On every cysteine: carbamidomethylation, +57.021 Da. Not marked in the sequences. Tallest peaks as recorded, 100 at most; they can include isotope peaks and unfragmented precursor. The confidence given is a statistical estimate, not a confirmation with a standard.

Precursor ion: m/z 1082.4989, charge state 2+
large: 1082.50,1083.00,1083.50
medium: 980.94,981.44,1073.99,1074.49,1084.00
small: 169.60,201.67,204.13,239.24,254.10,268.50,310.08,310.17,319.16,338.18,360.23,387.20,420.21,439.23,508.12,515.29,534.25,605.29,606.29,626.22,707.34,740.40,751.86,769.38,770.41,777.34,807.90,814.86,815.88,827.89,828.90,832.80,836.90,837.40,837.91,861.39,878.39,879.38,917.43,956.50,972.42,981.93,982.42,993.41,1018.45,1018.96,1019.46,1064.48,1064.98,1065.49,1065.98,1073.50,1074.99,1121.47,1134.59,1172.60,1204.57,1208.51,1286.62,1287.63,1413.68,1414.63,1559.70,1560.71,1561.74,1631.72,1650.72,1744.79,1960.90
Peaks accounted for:
mz,ion
204.13,y2
319.16,y3
420.21,y4
534.25,y5
605.29,y6
777.34,y8
878.39,y9
993.41,y10
1121.47,y11
1208.51,y12
515.29,b4
770.41,b7
956.50,b8
1286.62,b11
1559.70,b14
1744.79,b16
980.94,b18^2
1631.72,y16-H2O
972.42,b18-NH3^2
1073.50,prec-H2O^2
1073.99,prec-NH3^2
1082.50,prec^2
606.29,y6 iso1
879.38,y9 iso1
981.44,b18^2 iso1
1074.49,prec-NH3^2 iso1
1074.99,prec-NH3^2 iso2
1083.00,prec^2 iso1
1083.50,prec^2 iso2
1084.00,prec^2 iso3
1287.63,b11 iso1
1560.71,b14 iso1
Peptide matches:
* RKTEPSAWSQDTGDANTN[+0.9840]GK	secure, 99%
Elemental formula: C88H138N28O36; Monoisotopic mass: 2162.9829 Da; Precursor error: +0.2 ppm; Explained intensity: 86%; Cleavages seen: 12 of 19; Observed mass: 2162.983 Da

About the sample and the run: The sample was prepared from Homo sapiens. Recorded for this sample: run type: fraction series; strain: MHCC97H; material: cells; health: hepatocellular carcinoma; method: Q Exactive, data-dependent LC-MS/MS; fraction: fraction 18. Fragmentation by HCD.